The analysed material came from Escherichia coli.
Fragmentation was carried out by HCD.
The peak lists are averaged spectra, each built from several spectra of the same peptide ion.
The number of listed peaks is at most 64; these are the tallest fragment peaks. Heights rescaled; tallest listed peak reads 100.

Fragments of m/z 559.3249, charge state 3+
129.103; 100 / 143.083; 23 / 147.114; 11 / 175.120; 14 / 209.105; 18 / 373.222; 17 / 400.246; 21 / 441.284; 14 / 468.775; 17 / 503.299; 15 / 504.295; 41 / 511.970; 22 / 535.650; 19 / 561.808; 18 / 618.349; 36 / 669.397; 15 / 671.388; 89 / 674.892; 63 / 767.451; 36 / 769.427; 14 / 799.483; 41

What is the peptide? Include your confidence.
AAGKLLDAHKGQLPTR (very high, 99%)

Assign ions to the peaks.
b2+ (143.083), y1+ (175.120), internal-AH (209.105), y3+ (373.222), y7++ (400.246), b5+ (441.284), y8++ (468.775), b10++ (503.299), y9++ (504.295), y14+++ (511.970), y15+++ (535.650), y10++ (561.808), y11++ (618.349), b7+ (669.397), y6+ (671.388), y12++ (674.892), y14++ (767.451), y7+ (799.483)